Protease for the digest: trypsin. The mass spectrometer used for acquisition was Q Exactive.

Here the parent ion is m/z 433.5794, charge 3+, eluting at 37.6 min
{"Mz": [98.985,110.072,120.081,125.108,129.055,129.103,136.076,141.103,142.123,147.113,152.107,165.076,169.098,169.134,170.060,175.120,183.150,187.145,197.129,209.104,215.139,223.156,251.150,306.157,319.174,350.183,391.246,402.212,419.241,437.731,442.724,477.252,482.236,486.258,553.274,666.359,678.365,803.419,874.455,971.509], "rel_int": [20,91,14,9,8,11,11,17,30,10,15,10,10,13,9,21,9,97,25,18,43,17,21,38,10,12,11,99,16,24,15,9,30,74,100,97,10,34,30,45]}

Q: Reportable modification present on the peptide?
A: Modifications to report: none.

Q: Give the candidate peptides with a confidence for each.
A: LTIPAHLAYGSR
Assignment confidence: near certain
Runners-up: none found

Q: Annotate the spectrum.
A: y1 at 175.120, y3 at 319.174, y4 at 482.236, y5 at 553.274, y6 at 666.359, y7 at 803.419, y7 2+ at 402.212, y8 at 874.455, y8 2+ at 437.731, y9 at 971.509, y9 2+ at 486.258, b2 at 215.139, y9-H2O 2+ at 477.252, b2-H2O at 197.129, a2 at 187.145, int PA-CO at 141.103, int PA at 169.098, int AH at 209.104, int HL-CO at 223.156, int HL at 251.150, int PAH at 306.157, int IPAH at 419.241, imm H at 110.072, imm Y at 136.076

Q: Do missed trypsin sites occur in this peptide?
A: None.

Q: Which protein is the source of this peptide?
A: FK506-binding protein 4 (FPR4, Q4INZ9, Gibberella zeae), residues 463 to 474.

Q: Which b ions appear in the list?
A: b2.

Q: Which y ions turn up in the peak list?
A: y1, y3, y4, y5, y6, y7, y8 and y9.